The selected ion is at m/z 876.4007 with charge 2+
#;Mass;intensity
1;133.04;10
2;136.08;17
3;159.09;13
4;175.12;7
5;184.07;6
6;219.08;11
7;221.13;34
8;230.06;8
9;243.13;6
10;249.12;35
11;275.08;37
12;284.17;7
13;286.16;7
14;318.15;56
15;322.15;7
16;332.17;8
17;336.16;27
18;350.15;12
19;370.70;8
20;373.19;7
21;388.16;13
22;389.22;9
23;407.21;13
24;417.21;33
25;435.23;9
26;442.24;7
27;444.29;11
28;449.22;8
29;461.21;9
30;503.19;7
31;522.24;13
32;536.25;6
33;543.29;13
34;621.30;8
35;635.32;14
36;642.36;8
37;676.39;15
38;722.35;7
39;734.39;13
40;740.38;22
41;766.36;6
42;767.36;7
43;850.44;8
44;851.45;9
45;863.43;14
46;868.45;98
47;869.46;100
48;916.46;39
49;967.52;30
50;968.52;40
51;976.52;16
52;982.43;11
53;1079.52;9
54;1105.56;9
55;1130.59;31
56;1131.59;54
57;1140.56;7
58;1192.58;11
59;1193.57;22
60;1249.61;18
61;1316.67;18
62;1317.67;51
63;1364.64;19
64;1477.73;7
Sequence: C(cam)NLDGSELEVIDTMR
Assignment confidence: 99%
Alternative assignments: none
Modifications: carbamidomethylation on C1 | Chemical formula: C70H118N20O28S2 | Theoretical neutral mass: 1750.7866 Da | Explained intensity: 17% | Backbone bonds with an ion: 11 of 14 | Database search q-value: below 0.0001 | From protein: Prolow-density lipoprotein receptor-related protein 1 (Lrp1, Q91ZX7) | Location: 1770-1784 | Observed mass: 1750.787 Da | Residues whose order the peaks leave open: C1-N2, G5-S6, T13-M14
Ion assignments: [(175.12, "y1 +R"), (407.21, "y3 +TM"), (522.24, "y4 +D"), (635.32, "y5 +I"), (734.39, "y6 +V"), (863.43, "y7 +E"), (976.52, "y8 +L"), (1105.56, "y9 +E"), (1249.61, "y11 +GS"), (1364.64, "y12 +D"), (1477.73, "y13 +L"), (275.08, "b2 +C(cam)N"), (388.16, "b3 +L"), (503.19, "b4 +D"), (133.04, "a1")]
Probably co-isolated: TFSVWYVPEVTGTHK (2+, m/z 875.95): b2 249.12, b3 336.16, b4 435.23, y5 543.29, b5 621.30, y6 642.36, y8 868.45, y9 967.52, y10 1130.59, y11 1316.67

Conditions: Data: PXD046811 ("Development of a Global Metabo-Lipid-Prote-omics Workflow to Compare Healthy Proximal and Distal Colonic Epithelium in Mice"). The sample was taken from Mus musculus. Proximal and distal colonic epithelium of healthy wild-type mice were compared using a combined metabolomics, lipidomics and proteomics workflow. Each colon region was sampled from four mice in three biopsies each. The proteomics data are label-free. Sample conditions: genotype: wild type; health: healthy. Proteins were cut into peptides with trypsin. Mass spectrometer: Q Exactive HF-X. Fragmentation method: HCD.